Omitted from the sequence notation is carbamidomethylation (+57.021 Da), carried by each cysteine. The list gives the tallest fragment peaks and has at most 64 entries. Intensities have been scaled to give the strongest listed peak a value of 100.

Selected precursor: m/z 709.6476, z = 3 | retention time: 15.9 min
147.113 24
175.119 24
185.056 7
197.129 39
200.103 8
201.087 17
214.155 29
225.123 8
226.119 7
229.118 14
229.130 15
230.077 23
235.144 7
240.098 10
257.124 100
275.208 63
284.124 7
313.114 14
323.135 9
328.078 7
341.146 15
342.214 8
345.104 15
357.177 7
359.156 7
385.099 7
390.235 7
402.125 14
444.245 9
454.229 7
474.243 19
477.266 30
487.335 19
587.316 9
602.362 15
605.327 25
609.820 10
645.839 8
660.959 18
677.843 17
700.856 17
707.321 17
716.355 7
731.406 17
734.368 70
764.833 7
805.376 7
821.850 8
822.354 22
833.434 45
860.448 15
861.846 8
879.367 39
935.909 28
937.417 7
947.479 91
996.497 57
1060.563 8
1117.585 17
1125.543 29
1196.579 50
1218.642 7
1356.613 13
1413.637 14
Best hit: GAQIDNDGCAEYVEQSDKK
Match confidence: near certain, 99%
Also possible: none
Mods: only the fixed ones; Molecular formula: C86H135N25O36S; Mass error: -0.6 ppm; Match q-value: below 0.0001; Protein: Outer membrane protein OmpA family (VSAL_II0018, B6EQ10); Precursor neutral mass: 2125.921 Da
Interpreted peaks: 147.11 (y1), 200.10 (internal AQ), 201.09 (internal AE), 229.12 (internal ID), 229.13 (a3), 230.08 (internal DN), 240.10 (b3-NH3), 257.12 (b3), 275.21 (y2), 345.10 (internal DND), 357.18 (internal QID), 390.24 (y3), 402.13 (internal DNDG), 477.27 (y4), 587.32 (y5-H2O), 605.33 (y5), 707.32 (y12^2), 716.36 (y6-H2O), 734.37 (y6), 764.83 (y13^2), 821.85 (y14^2), 833.43 (y7), 879.37 (y15^2), 935.91 (y16^2), 996.50 (y8), 1125.54 (y9), 1196.58 (y10), 1356.61 (y11), 1413.64 (y12)

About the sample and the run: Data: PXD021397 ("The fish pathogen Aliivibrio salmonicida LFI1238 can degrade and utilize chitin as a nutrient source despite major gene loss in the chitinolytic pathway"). The sample was obtained from Aliivibrio salmonicida LFI1238. Proteolytic enzyme: trypsin. Acquisition: HCD on Q Exactive.